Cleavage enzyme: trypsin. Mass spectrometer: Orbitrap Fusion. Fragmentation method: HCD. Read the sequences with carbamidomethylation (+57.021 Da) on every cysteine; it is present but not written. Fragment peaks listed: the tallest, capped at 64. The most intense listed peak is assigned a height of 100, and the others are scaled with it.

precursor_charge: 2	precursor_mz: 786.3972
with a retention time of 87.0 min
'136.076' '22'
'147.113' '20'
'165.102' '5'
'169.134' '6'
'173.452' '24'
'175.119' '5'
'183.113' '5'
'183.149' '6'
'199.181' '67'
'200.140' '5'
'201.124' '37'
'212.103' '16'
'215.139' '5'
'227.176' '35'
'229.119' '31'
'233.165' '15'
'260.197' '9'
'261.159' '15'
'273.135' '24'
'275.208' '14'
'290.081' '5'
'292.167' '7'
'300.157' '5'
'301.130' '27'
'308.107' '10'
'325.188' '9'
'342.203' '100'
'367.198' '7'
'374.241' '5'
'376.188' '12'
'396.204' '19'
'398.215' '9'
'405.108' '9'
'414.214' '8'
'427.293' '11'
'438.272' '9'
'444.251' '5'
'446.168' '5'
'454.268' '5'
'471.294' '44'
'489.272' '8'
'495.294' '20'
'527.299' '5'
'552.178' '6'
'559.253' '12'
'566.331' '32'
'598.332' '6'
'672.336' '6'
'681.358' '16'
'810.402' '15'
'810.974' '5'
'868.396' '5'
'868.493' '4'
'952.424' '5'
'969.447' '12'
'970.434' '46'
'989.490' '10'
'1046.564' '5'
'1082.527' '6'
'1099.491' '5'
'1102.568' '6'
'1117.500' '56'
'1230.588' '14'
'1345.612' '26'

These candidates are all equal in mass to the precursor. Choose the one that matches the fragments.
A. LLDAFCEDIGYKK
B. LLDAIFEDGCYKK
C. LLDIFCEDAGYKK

C.

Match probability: 90%
What each peak is: 136.076 is immonium Y, 147.113 is y1, 199.181 is a2, 201.124 is int. LD-CO, 227.176 is b2, 229.119 is int. LD, 233.165 is int. IF-CO, 261.159 is int. IF, 275.208 is y2, 290.081 is int. CE, 292.167 is int. YK, 308.107 is int. FC, 342.203 is b3, 376.188 is int. DIF, 405.108 is int. CED, 438.272 is y3, 489.272 is int. LDIF, 495.294 is y4, 552.178 is int. FCED, 559.253 is y9++, 566.331 is y5, 681.358 is y6, 810.402 is y7, 952.424 is y8-H2O, 970.434 is y8, 1099.491 is y9-H2O, 1117.500 is y9, 1230.588 is y10, 1345.612 is y11